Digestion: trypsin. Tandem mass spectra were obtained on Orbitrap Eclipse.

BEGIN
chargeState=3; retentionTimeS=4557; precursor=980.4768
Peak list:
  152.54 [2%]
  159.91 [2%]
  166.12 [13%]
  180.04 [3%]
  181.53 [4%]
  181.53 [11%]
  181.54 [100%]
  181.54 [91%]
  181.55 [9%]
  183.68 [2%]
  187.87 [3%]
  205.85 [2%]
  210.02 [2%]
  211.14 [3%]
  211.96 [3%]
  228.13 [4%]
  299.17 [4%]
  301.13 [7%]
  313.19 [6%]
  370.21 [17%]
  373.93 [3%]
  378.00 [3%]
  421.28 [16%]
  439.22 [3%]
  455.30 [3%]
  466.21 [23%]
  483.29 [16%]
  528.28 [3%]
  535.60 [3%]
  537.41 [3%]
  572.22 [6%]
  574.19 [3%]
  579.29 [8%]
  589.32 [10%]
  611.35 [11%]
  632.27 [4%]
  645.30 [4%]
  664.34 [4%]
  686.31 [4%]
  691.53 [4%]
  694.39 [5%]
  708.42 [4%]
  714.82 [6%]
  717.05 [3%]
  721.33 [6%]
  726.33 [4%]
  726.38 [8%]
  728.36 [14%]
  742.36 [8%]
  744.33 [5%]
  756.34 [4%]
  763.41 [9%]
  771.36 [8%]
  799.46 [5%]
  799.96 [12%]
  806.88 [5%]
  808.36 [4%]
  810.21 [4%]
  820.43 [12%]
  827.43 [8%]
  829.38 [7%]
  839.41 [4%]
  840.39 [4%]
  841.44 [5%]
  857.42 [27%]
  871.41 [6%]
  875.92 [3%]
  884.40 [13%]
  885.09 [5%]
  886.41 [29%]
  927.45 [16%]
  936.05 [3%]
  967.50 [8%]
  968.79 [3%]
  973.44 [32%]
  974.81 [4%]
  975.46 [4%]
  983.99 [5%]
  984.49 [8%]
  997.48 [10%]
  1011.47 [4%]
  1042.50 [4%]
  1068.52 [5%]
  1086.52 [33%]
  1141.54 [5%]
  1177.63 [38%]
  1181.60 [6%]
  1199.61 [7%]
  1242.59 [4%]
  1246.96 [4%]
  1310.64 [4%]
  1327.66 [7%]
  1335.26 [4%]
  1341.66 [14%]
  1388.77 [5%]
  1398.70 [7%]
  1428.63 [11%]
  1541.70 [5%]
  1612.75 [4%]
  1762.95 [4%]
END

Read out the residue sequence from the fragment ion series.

Precursor m/z 980.4768 at 3+ works out to 2938.409 Da neutral mass.

y series (read from the C-terminus; start 19.018, water plus a proton):
y? 466.21: +447.19 = residues left unassigned
y? 579.29: +113.08 = L/I
y? 742.36: +163.07 = Y
y? 829.38: +87.02 = S
y? 886.41: +57.03 = G
y? 973.44: +87.03 = S
y? 1086.52: +113.08 = L/I
y? 1199.61: +113.09 = L/I
y? 1327.66: +128.05 = Q
y? 1398.70: +71.04 = A
Going from the last y ion to the whole peptide (MH+): 1540.72 = residues left unassigned

From the N-terminus, the b series, with one proton (1.007) as its origin:
b2 228.13: +227.12 = a gap that could be A + R, or L/I + N, or Q + V
b3 299.17: +71.04 = A
b4 370.21: +71.04 = A
b5 483.29: +113.08 = L/I
b6 611.35: +128.06 = Q
b7 726.38: +115.03 = D
b8 857.42: +131.04 = M
b? 1428.63: +571.21 = residues left unassigned
b? 1541.70: +113.07 = L/I
b? 1612.75: +71.05 = A

Reading, N- to C-terminus: {227.12}AALQDM{571.21}LAQLLSGSYL{447.19} (unresolved stretches are given as masses). Mass does not tell L from I, so L stands for either.

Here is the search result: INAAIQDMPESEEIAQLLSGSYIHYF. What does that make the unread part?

227.12 = IN (calculated 227.127)
571.21 = PESEE (calculated 571.213)
447.19 = HYF (calculated 447.191)
Calculated mass 2938.406 Da; observed 2938.409 Da.

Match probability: 99%
Fragment matches: 466.21: y3 | 579.29: y4 | 742.36: y5 | 829.38: y6 | 886.41: y7 | 973.44: y8 | 1086.52: y9 | 1199.61: y10 | 1327.66: y11 | 664.34: y11++ | 1398.70: y12 | 228.13: b2 | 299.17: b3 | 370.21: b4 | 483.29: b5 | 611.35: b6 | 726.38: b7 | 857.42: b8 | 1428.63: b13 | 1541.70: b14 | 1612.75: b15 | 1068.52: y9-H2O | 1181.60: y10-H2O | 1310.64: y11-NH3 | 839.41: b8-H2O | 840.39: b8-NH3 | 455.30: a5 | 313.19: int(AIQ) | 572.22: int(PESEE)